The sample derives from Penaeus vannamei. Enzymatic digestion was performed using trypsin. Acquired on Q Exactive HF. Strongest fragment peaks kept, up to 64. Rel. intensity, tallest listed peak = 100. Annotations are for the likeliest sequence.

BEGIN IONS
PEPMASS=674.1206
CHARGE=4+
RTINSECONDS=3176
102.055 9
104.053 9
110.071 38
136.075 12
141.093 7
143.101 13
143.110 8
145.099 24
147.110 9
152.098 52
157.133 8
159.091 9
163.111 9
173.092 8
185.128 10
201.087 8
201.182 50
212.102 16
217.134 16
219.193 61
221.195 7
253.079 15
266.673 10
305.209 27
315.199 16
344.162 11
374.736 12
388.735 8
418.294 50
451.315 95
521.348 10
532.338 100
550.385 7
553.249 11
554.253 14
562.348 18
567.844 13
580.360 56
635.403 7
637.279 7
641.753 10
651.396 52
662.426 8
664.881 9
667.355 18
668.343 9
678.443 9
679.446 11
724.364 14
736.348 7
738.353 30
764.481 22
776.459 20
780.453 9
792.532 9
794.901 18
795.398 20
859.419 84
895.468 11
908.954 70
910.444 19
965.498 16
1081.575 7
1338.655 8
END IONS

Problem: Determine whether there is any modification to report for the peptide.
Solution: Yes, it is modified: an iTRAQ 8-plex tag on the N-terminus, carbamidomethylation on C9 and an iTRAQ 8-plex tag on K18.

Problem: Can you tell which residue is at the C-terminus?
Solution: Lysine, i.e. K.

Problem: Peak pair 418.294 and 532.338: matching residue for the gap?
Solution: The difference is 114.044, which corresponds to asparagine (N), residue mass 114.043.

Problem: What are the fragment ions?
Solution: 532.338 [b2+], 451.315 [y1+], 859.419 [b12++], 908.954 [b13++], 580.360 [y2+], 651.396 [y3+], 418.294 [b1+], 110.071 [imm H], 738.353 [b10++], 305.209 [intact tag], 764.481 [y4+], 776.459 [b4+], 795.398 [b11++ iso1], 794.901 [b11++], 562.348 [y2-H2O+], 212.102 [internal-NP], 965.498 [b14++], 185.128 [internal-LA], 104.053 [imm M], 102.055 [imm E], 1338.655 [b9+], 201.087 [internal-AE], 173.092 [internal-AE-CO], 157.133 [internal-LA-CO], 736.348 [internal-PC[+57.0215]HIEV], 1081.575 [b7+], 637.279 [internal-PC[+57.0215]HIE]

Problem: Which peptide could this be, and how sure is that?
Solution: [+304.2054]-INPFMSSPC[+57.0215]HIEVILAEK[+304.2054]
Conf.: 99%
Competing matches: none in contention

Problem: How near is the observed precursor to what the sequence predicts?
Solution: Theory gives m/z 674.1208; the error is then -0.3 ppm.

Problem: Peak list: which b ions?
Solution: b1, b2, b4, b7, b9, b10, b11, b12, b13 and b14.

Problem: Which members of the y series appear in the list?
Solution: y1, y2, y3 and y4.

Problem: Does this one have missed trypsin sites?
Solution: Zero missed sites.